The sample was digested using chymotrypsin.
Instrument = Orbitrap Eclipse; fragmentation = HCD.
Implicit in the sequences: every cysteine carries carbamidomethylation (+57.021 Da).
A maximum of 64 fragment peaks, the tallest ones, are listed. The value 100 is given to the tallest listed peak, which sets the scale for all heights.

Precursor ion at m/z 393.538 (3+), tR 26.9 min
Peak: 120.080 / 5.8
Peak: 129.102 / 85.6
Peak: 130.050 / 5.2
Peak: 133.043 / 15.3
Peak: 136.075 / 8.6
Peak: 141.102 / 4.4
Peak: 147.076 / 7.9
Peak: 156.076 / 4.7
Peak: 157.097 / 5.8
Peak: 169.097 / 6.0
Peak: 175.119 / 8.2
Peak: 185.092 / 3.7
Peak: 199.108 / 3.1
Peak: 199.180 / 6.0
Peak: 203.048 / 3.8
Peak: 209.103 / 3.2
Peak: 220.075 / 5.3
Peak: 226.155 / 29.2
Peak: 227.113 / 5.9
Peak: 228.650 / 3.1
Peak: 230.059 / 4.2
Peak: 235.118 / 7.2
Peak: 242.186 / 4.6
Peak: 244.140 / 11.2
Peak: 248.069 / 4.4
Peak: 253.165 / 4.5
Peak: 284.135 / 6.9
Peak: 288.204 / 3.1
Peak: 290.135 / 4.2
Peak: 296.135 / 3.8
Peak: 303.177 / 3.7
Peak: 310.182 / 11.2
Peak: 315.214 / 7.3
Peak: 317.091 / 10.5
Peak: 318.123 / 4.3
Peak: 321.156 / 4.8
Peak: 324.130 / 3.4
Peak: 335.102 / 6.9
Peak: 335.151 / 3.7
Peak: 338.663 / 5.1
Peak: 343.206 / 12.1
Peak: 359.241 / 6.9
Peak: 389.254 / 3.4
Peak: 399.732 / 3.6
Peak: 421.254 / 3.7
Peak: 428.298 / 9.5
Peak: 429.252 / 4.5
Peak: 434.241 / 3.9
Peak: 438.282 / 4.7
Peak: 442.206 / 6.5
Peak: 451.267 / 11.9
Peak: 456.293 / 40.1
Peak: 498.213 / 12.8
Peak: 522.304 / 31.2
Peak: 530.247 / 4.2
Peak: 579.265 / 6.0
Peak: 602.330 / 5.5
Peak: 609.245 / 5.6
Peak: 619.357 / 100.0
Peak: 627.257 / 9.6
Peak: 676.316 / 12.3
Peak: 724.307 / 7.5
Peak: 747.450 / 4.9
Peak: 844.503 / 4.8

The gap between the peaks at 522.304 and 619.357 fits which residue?
Observed 97.053, residue mass 97.053, matched to proline (P).

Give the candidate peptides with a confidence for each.
CSSPKPALRY
Confidence in the match: confident

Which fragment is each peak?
{"133.043": "a1", "136.075": "imm. Y", "220.075": "a2", "230.059": "b2-H2O", "248.069": "b2", "310.182": "y5²⁺", "317.091": "b3-H2O", "321.156": "y2-NH3", "335.102": "b3", "434.241": "y3-NH3", "438.282": "PALR internal", "451.267": "y3", "522.304": "y4", "602.330": "y5-NH3", "619.357": "y5", "747.450": "y6", "844.503": "y7"}